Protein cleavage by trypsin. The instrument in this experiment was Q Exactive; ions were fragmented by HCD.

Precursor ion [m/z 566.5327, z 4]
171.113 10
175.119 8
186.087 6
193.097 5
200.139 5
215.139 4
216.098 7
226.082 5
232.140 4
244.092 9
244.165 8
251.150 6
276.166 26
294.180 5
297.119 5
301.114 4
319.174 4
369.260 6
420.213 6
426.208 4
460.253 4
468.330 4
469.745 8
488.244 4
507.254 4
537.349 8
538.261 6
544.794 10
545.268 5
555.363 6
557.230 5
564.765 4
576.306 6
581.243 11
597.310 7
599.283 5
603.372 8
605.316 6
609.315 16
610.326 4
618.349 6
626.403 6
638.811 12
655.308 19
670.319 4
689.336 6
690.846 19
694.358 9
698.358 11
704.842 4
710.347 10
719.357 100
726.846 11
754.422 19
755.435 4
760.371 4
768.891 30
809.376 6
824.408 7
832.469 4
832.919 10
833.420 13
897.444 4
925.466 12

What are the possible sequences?
1. GLNEGQQVGYELEQDRRSGK (prob. 99%)

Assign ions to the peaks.
y12^2	719.36
y13^2	768.89
y11^2	690.85
y10^2	609.32
y14^2 iso1	833.42
y16^2	925.47
y14^2	832.92
b2	171.11
y9^2	544.79
y12-H2O^2	710.35
internal NE	244.09
y5	603.37
internal NE-CO	216.10
y14-NH3^2	824.41
b8-NH3	809.38
internal GQ	186.09
b6	599.28
internal NE-H2O	226.08
y13-NH3^2	760.37
internal NEG	301.11

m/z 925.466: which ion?
At m/z 925.466 the ion is y16^2, which denotes the last 16 residues (GQQVGYELEQDRRSGK), charge 2+.